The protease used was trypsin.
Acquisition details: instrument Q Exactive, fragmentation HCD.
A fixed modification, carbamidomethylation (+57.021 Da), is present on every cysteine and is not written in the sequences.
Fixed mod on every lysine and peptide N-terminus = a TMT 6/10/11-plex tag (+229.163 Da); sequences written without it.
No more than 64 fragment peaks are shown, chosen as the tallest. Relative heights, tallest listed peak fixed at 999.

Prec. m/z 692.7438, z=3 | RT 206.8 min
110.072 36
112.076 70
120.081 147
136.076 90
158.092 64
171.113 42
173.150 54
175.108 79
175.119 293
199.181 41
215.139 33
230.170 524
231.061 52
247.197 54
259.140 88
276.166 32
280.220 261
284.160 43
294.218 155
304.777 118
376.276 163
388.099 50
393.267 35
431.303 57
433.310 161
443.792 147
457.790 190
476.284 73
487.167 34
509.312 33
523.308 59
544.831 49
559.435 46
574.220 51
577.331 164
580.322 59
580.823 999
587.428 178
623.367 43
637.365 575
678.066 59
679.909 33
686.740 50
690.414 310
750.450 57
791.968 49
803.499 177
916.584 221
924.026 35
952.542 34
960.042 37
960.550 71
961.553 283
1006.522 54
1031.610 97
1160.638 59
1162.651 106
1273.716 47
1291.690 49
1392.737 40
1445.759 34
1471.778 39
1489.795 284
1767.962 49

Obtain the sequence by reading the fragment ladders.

Given a precursor m/z of 692.7438 and a charge of 3+, the neutral mass equals 2075.210 Da.

y-ion series, C-terminus onward, starting at 19.018 (water plus a proton):
y1 175.119: +156.101 = R
y2 276.166: +101.047 = T
y4 476.284: +200.118 = a gap that fits L/I + S, or T + V (order open)
y5 577.331: +101.047 = T
y6 690.414: +113.083 = L/I
y7 803.499: +113.085 = L/I
y8 916.584: +113.085 = L/I
y9 1031.610: +115.026 = D
y10 1162.651: +131.041 = M
y11 1291.690: +129.039 = E
y12 1392.737: +101.047 = T
y13 1489.795: +97.058 = P
From the final y ion to the full peptide (MH+): 586.42 = K(+229.16) with the terminal +229.16

b-ion series, N-terminus onward, starting at 1.007 (a proton):
b1 587.428: +586.421 = K(+229.16) with the terminal +229.16
b 1160.638: +573.210 = a gap, left open
b 1273.716: +113.078 = L/I

Putting the steps together: KPTEMDLLLT<gap 200.118>TR. This is not a full sequence. L is written for L/I.

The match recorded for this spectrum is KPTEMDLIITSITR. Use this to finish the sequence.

200.118 = SI (calculated 200.116)
Calculated mass 2075.207 Da; observed 2075.210 Da.

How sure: very high
Annotation:
158.092 y1-NH3
175.119 y1
215.139 internal IT
230.170 whole tag
259.140 y2-NH3
276.166 y2
294.218 b1 2+
393.267 b3 2+
457.790 b4 2+
476.284 y4
523.308 b5 2+
559.435 a1
574.220 internal PTEMD
577.331 y5
580.823 b6 2+
587.428 b1
637.365 b7 2+
686.740 precursor-H2O 3+
690.414 y6
750.450 b9 2+
791.968 b10-H2O 2+
803.499 y7
916.584 y8
1031.610 y9
1160.638 b6
1162.651 y10
1273.716 b7
1291.690 y11
1392.737 y12
1471.778 y13-H2O
1489.795 y13